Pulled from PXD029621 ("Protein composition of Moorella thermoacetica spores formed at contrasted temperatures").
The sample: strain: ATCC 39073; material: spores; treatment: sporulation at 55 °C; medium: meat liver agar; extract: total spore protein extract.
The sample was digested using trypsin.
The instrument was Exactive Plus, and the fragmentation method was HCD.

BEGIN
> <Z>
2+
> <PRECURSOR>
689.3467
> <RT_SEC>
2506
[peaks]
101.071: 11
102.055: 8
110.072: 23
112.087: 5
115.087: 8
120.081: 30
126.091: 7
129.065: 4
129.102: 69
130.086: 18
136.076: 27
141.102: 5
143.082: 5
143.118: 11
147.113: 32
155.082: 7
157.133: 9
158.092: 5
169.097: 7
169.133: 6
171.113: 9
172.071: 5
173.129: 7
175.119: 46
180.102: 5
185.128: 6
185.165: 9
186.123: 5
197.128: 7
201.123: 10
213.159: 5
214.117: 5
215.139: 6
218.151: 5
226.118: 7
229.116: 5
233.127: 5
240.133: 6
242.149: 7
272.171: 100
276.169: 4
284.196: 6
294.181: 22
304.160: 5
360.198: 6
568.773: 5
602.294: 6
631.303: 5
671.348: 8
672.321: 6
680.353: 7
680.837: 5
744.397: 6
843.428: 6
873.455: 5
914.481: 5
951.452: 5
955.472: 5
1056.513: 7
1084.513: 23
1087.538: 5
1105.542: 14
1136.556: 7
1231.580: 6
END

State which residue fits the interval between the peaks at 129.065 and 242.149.
Delta = 113.084; match: leucine or isoleucine (L/I) (residue mass 113.084).

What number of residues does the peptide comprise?
Length: 12 residues.

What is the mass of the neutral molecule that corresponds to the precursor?
1376.679 Da = 2 × (m/z − 1.00728).

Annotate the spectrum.
147.113,y1 +K
294.181,y2 +F
568.773,y9++
129.065,b2 +AG
242.149,b3 +L
955.472,b9
1084.513,b10 +E
1231.580,b11 +F
129.102,y1-H2O
130.086,y1-NH3
276.169,y2-H2O
101.071,a2
1056.513,a10
680.837,precursor-NH3++
102.055,E immonium
112.087,R-NH3 immonium
120.081,F immonium

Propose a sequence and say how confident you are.
AGLGQGREWEFK, probability 0.99

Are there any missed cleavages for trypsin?
1, on the C-terminal side of R7.